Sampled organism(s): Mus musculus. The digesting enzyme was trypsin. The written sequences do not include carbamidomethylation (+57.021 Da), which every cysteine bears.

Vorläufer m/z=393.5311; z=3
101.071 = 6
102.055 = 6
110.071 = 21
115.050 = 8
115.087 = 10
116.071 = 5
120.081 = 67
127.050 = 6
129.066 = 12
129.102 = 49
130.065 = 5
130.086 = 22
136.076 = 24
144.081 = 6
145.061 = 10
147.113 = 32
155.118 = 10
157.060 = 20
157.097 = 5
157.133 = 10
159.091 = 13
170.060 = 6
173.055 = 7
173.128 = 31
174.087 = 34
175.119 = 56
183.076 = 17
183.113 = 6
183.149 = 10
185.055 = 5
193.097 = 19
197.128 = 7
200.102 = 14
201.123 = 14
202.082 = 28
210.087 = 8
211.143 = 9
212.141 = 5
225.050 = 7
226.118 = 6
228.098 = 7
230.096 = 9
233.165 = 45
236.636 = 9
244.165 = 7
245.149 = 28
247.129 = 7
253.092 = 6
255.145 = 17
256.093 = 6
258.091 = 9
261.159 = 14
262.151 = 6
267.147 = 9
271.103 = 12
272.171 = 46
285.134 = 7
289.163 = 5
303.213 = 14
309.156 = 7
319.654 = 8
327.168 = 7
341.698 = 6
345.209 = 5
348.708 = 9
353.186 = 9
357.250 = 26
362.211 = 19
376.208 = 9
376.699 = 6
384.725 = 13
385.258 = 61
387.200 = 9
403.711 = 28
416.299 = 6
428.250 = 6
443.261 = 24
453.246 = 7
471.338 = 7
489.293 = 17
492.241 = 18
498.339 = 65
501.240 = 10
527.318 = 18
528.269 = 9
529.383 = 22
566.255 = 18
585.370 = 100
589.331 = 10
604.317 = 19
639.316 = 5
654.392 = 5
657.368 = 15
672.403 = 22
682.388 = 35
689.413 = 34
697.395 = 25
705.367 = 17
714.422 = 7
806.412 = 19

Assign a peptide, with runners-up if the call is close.
DGTVTTDWKR - confident, 99%

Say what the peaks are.
145.06 a2, 159.09 imm. W, 173.06 b2, 175.12 y1, 236.64 y3-17^2+, 245.15 y3^2+, 256.09 b3-18, 303.21 y2, 353.19 y5^2+, 403.71 y6^2+, 453.25 y7^2+, 489.29 y3, 604.32 y4, 705.37 y5, 806.41 y6

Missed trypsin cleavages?
1: after K9.

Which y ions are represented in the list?
y1, y2, y3, y4, y5, y6 and y7.